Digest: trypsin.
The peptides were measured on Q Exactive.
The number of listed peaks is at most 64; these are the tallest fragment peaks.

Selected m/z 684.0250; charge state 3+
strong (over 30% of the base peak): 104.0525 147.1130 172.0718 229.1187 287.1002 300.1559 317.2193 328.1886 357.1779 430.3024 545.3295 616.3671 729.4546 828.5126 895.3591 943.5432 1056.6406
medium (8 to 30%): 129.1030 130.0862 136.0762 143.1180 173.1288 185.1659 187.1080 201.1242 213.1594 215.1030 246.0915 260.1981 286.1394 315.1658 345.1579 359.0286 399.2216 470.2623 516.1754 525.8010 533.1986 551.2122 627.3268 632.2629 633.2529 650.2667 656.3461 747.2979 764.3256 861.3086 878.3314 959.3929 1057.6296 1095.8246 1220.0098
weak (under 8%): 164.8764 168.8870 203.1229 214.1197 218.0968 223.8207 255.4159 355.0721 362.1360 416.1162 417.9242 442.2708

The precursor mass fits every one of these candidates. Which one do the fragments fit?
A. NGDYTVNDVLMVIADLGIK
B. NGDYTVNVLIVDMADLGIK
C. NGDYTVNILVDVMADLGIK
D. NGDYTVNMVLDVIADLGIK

D fits best. Matched b and y ions per candidate: 13 for A, 11 for B, 11 for C and 16 for D.

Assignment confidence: 99%
Annotated peaks: 147.1130: y1, 260.1981: y2, 317.2193: y3, 430.3024: y4, 545.3295: y5, 616.3671: y6, 729.4546: y7, 828.5126: y8, 943.5432: y9, 1056.6406: y10, 172.0718: b2, 287.1002: b3, 551.2122: b5, 650.2667: b6, 764.3256: b7, 895.3591: b8, 129.1030: y1-H2O, 130.0862: y1-NH3, 533.1986: b5-H2O, 632.2629: b6-H2O, 633.2529: b6-NH3, 747.2979: b7-NH3, 878.3314: b8-NH3, 173.1288: internal TV-CO, 185.1659: internal VL-CO, 187.1080: internal DV-CO, 201.1242: internal TV, 213.1594: internal VL, 214.1197: internal VN, 215.1030: internal DV, 218.0968: internal NM-CO, 229.1187: internal LD, 246.0915: internal NM, 286.1394: internal DLG, 300.1559: internal IAD, 315.1658: internal TVN, 328.1886: internal VLD, 345.1579: internal VNM, 357.1779: internal ADLG, 399.2216: internal DVIA, 104.0525: M immonium, 136.0762: Y immonium